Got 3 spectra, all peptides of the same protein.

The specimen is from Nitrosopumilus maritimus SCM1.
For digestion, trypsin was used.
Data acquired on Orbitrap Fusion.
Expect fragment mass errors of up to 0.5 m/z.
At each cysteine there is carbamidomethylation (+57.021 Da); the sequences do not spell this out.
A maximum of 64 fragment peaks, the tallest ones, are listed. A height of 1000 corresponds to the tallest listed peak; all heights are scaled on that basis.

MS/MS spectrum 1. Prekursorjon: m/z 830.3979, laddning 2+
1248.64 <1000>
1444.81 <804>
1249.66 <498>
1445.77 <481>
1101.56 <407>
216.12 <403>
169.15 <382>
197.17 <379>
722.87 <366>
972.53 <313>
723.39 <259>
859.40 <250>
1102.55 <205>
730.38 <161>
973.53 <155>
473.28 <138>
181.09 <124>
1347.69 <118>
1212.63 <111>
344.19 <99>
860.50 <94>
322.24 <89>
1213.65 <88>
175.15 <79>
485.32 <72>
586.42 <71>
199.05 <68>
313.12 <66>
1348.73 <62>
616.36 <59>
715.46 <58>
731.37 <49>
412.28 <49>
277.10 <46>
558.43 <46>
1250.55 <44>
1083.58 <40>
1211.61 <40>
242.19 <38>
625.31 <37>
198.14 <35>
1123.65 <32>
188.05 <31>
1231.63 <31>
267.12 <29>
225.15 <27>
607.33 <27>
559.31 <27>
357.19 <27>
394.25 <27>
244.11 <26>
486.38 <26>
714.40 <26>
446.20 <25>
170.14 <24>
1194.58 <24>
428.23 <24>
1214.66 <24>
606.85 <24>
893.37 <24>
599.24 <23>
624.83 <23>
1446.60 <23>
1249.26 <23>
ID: SQPVFELENMYFR [0.99]
Peak labels: y1 at 175.15, b2-NH3 at 199.05, b2 at 216.12, b3 at 313.12, y2 at 322.24, b4-H2O at 394.25, b4 at 412.28, y3 at 485.32, y3 M+1 at 486.38, b5 at 559.31, y4-NH3 at 599.24, y4 at 616.36, y9++ at 624.83, y11++ at 722.87, y5 at 730.38, y5 M+1 at 731.37, y6 at 859.40, y6 M+1 at 860.50, y7 at 972.53, y7 M+1 at 973.53, y8-H2O at 1083.58, y8 at 1101.56, y8 M+1 at 1102.55, y9-NH3 at 1231.63, y9 at 1248.64, y10 at 1347.69, y10 M+1 at 1348.73, y11 at 1444.81, y11 M+1 at 1445.77

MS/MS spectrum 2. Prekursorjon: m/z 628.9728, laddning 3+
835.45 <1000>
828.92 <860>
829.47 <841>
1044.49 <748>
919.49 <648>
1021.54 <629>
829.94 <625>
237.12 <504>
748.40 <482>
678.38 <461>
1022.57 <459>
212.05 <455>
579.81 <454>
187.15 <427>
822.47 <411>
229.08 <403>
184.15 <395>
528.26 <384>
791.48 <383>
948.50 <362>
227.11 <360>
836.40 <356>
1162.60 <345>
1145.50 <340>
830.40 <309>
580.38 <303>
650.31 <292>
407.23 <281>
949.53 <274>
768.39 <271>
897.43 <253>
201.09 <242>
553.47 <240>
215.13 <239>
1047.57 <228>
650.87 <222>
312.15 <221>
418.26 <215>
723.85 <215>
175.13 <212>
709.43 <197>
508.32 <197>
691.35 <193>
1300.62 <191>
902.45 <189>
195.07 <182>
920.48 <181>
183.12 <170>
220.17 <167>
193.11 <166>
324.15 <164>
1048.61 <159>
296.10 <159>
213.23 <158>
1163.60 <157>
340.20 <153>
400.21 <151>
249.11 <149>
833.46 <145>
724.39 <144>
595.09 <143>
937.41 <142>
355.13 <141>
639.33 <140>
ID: NNPIFHDVLSGYSEHR [0.99]
Peak labels: y1 at 175.13, a2 at 201.09, b4++ at 220.17, b2 at 229.08, y2 at 312.15, y7++ at 418.26, y4 at 528.26, y11++ at 650.31, y5 at 691.35, y12++ at 723.85, y6 at 748.40, y14++ at 828.92, y7 at 835.45, y7 M+1 at 836.40, b8 at 937.41, y8 at 948.50, y8 M+1 at 949.53, y9 at 1047.57, y9 M+1 at 1048.61, y10 at 1162.60, y10 M+1 at 1163.60

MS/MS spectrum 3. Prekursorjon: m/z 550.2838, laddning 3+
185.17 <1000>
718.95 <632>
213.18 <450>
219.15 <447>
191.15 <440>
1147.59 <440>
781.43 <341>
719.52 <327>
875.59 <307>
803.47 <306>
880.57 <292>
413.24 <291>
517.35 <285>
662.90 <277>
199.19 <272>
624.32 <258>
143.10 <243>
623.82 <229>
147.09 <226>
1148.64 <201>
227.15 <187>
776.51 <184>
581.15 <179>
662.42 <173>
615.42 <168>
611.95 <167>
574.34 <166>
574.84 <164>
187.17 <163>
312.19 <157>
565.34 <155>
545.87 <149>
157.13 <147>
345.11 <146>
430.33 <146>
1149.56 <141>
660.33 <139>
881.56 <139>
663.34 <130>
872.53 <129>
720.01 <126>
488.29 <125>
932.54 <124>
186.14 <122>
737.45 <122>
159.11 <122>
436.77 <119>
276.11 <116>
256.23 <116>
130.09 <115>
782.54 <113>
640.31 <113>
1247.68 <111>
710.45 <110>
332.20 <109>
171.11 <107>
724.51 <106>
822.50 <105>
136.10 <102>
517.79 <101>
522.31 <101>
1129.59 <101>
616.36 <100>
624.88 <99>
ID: FALAVGGTEYNIHEK [0.99]
Peak labels: y1-NH3 at 130.09, immonium Y at 136.10, y1 at 147.09, a2 at 191.15, b2 at 219.15, y2 at 276.11, b3 at 332.20, y3 at 413.24, y8++ at 517.35, y9++ at 545.87, y10-H2O++ at 565.34, y10++ at 574.34, y11++ at 623.82, y5 at 640.31, y6 at 803.47, y7 at 932.54, y10-H2O at 1129.59, y10 at 1147.59, y10 M+1 at 1148.64

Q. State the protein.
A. Anhydromevalonate phosphate decarboxylase (Nmar_1597, A9A615).

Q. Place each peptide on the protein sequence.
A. FALAVGGTEYNIHEK (66-80), SQPVFELENMYFR (262-274), NNPIFHDVLSGYSEHR (275-290).

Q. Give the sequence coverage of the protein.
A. 44 out of 443 residues (10%).